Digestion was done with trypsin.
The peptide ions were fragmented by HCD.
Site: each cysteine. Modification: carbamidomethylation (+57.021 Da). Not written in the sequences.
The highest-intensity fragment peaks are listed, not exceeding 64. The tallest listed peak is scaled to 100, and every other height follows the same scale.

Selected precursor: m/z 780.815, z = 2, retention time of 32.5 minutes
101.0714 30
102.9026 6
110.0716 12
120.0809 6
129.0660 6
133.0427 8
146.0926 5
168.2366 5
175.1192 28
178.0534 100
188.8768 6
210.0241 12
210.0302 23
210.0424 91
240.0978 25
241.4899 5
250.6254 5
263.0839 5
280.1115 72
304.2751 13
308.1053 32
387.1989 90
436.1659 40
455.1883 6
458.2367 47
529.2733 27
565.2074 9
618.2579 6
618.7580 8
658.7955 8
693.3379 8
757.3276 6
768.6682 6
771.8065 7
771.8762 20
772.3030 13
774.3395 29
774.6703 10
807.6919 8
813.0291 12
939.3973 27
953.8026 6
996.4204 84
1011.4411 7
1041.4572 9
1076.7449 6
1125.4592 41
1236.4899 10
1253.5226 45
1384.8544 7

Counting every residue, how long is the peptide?
Number of residues: 13.

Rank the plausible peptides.
CFQEGCSYAAPDR [high, 99%]

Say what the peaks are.
101.0714 is immonium Q; 120.0809 is immonium F; 133.0427 is a_1+; 175.1192 is y_1+; 280.1115 is a_2+; 308.1053 is b_2+; 387.1989 is y_3+; 436.1659 is b_3+; 458.2367 is y_4+; 529.2733 is y_5+; 565.2074 is b_4+; 618.2579 is y_11-H2O++; 618.7580 is y_11-H2O++ 13C; 771.8065 is precursor-H2O++; 772.3030 is precursor-NH3++; 939.3973 is y_8+; 996.4204 is y_9+; 1125.4592 is y_10+; 1236.4899 is y_11-NH3+; 1253.5226 is y_11+

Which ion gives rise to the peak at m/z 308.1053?
The identity of the m/z 308.1053 peak is b_2+: the first 2 residues (CF), charge 1+.

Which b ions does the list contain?
b2, b3 and b4.